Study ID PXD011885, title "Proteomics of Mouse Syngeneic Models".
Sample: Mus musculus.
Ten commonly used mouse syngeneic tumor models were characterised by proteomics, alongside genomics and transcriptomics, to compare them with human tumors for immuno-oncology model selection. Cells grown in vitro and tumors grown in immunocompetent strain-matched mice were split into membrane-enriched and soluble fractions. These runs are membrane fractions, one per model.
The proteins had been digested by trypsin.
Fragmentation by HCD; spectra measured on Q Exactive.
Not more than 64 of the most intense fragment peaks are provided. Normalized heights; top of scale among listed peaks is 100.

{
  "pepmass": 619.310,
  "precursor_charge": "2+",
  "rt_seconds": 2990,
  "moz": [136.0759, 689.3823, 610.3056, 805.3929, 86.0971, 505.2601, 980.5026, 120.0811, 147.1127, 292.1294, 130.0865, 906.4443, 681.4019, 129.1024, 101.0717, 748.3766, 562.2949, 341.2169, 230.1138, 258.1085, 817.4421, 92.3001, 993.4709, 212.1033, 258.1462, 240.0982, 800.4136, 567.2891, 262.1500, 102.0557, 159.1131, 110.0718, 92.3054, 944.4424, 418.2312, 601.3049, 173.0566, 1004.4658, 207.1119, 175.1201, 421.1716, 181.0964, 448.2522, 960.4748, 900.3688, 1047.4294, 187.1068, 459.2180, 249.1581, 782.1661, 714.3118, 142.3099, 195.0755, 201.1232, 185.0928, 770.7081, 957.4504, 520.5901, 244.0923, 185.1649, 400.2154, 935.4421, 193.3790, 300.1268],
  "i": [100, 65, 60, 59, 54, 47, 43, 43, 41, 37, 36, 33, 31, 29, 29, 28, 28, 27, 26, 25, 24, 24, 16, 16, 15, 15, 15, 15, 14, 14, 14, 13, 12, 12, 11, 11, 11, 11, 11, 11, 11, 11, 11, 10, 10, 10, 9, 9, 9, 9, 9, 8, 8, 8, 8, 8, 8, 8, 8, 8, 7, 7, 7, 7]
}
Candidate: QEYQALSAAEK
Assignment confidence: very high
Formula: C53H84N14O20 | Monoisotopic mass: 1236.5986 Da | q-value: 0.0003 | Protein: Small ribosomal subunit protein mS27 (Mrps27, Q8BK72) | Species: Mus musculus | Order not fixed by the main ion series: Q1-E2, A5-L6, A8-E10
Fragment annotation: imm. L/I (86.10), a1 (101.07), imm. E (102.06), y1-H2O (129.10), y1-NH3 (130.09), imm. Y (136.08), y1 (147.11), LS internal (201.12), a2 (230.11), b2-H2O (240.10), b2 (258.11), y2-H2O (258.15), YQ internal (292.13), y4-H2O (400.22), y4 (418.23), b3 (421.17), y5 (505.26), precursor-H2O++ (610.31), y7 (689.38), y8-NH3 (800.41), y8 (817.44), b9-H2O (944.44), y9 (980.50)
Probably mixed in: GDASTGWNSVSR/2 at m/z 618.79, with b2 (173.06), y1 (175.12), b3 (244.09), y2 (262.15), y4 (448.25), y5 (562.29), y6 (748.38), y7 (805.39), y8 (906.44), y9 (993.47)